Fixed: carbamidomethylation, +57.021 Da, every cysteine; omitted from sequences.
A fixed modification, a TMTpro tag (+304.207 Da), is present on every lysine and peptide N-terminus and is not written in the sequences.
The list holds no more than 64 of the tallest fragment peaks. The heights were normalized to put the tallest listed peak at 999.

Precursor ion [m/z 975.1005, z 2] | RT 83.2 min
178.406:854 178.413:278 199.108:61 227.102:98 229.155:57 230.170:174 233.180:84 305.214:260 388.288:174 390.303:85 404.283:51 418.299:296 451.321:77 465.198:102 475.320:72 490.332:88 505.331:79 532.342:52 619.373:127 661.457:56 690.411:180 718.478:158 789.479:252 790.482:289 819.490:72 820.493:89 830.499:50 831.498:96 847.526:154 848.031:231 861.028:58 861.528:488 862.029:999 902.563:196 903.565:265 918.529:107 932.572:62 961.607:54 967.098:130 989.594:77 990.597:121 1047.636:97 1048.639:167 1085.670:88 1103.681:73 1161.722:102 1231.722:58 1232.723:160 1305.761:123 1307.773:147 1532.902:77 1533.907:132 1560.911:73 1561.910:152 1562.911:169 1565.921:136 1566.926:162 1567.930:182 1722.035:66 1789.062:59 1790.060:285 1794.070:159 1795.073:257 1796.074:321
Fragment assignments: 229.16 [y2 +PL], 661.46 [y3 +K], 718.48 [y4 +G], 847.53 [y5 +E], 1047.64 [y7 +SL], 418.30 [b1 +L], 475.32 [b2 +G], 532.34 [b3 +G], 619.37 [b4 +S], 690.41 [b5 +A], 789.48 [b6 +V], 902.56 [b7 +I], 989.59 [b8 +S], 1231.72 [b10 +LE], 861.03 [b12 2+ +GK], 830.50 [y5-NH3], 390.30 [a1], 961.61 [a8], 305.21 [intact tag]
Top hit: LGGSAVISLEGKPL, very strong, 99%
Mods: only the fixed ones
Elemental formula: C76[13C]14H155N17[15N]4O25
Precursor error: +0.5 ppm
Explained intensity: 22%
Backbone bonds with an ion: 12 of 13
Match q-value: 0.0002
Protein: Cofilin-1 (CFL1, P23528)
Measured neutral mass: 1948.186 Da

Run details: Sampled organism(s): Homo sapiens. Conditions of this sample: strain: HCT116; material: cell lysate; extract: soluble fraction after 48-58 °C heat gradient; multiplexed treatments: water control, O-acetyl-ADP-ribose, ADP-ribose, nicotinamide, NAD, AMP (1 mM each). The digestion used trypsin. Instrument = Orbitrap Fusion Lumos; fragmentation = HCD.